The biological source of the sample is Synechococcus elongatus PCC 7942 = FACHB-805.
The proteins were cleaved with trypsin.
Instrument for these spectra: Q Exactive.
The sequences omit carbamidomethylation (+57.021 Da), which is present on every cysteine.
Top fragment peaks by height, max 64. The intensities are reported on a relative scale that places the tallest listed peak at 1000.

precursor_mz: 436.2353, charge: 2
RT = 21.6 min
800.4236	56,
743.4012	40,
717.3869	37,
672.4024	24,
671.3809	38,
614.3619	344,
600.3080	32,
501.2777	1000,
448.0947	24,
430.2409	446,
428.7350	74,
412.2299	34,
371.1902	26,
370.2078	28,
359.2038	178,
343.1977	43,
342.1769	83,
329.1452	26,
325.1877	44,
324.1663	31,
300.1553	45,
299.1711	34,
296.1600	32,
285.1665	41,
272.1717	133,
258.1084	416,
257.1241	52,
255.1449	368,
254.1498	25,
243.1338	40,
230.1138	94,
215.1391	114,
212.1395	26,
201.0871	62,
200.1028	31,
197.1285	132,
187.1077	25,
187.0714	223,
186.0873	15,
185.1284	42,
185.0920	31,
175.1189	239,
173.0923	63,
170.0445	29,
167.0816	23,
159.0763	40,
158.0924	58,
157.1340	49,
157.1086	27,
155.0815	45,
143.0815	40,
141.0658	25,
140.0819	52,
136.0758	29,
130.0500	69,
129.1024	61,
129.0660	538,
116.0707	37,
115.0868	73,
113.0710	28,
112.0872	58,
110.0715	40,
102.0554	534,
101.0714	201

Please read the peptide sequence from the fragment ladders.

Neutral mass 870.456 Da (precursor m/z 436.2353, 2+).

Take water plus a proton (19.018) as the start and read the y series from the C-terminus:
y1 175.1189: +156.1011 = R
y2 272.1717: +97.0528 = P
y3 359.2038: +87.0321 = S
y4 430.2409: +71.0371 = A
y5 501.2777: +71.0368 = A
y6 614.3619: +113.0842 = L/I
y7 743.4012: +129.0393 = a mass that would fit E
y8 800.4236: +57.0224 = G
Difference between MH+ and the last y ion: 71.04 = A

b ladder (N-terminus first), start = proton (1.007):
b(n) 129.0660: +128.0587 = a mass that would fit Q, or A + G
b(n) 258.1084: +129.0424 = a mass that would fit E
b(n) 371.1902: +113.0818 = L/I

What the steps support is AG(129.0424 Da)LAASPR; they leave the rest open. Read L as L or I.

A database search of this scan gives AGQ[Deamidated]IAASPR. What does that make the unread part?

129.0424: Q[Deamidated], 129.043 by calculation
Whole peptide: calculated 870.456 Da, measured 870.456.

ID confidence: 99%
Fragment assignments: 501.28 y5, 129.07 b2, 430.24 y4, 258.11 b3, 255.14 y2-NH3, 614.36 y6, 175.12 y1, 187.07 internal-GQ[Deamidated], 101.07 a2, 359.20 y3, 272.17 y2, 215.14 internal-Q[Deamidated]I-CO, 230.11 a3, 342.18 y3-NH3, 115.09 internal-AA-CO, 112.09 immonium R-NH3, 158.09 y1-NH3, 800.42 y8, 157.13 internal-IA-CO, 300.16 internal-GQ[Deamidated]I, 343.20 a4, 185.13 internal-IA, 143.08 internal-AA, 743.40 y7, 243.13 internal-Q[Deamidated]I, 159.08 internal-AS, 412.23 y4-H2O, 299.17 y6-NH3^2+, 185.09 internal-SP, 157.11 y1-H2O, 371.19 b4, 141.07 internal-AS-H2O, 167.08 internal-SP-H2O